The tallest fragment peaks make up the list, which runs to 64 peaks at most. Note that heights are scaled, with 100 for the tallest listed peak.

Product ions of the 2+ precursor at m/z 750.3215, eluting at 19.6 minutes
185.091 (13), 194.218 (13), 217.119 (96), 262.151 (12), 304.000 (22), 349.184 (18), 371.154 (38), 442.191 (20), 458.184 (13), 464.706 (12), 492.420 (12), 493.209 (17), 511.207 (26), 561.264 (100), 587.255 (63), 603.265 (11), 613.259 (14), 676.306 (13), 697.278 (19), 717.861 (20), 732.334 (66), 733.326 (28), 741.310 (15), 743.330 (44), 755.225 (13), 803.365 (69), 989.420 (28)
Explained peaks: 561.264 -> y5, 803.365 -> y8, 732.334 -> y7, 587.255 -> y12++, 371.154 -> PSGE internal, 989.420 -> y10, 511.207 -> b5, 442.191 -> PSGEA internal, 697.278 -> b7, 349.184 -> y3, 493.209 -> b5-H2O, 741.310 -> precursor-H2O++, 185.091 -> SP internal, 262.151 -> y2
Peptide candidates:
- (pyro)-QQSPSGEAGNPDSSR, secure
Modified residues: cyclisation to pyroglutamate on the N-terminus; Molecular formula: C58H90N20O27; Explained intensity: 62%; Bonds covered: 7 of 14; Organism: Bos taurus

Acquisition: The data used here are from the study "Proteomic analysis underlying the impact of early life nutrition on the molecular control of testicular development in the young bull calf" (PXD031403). Organism: Bos taurus. Sample conditions: material: testes parenchyma. Protease: trypsin. The peptide ions were fragmented by HCD; the mass spectrometer was Q Exactive.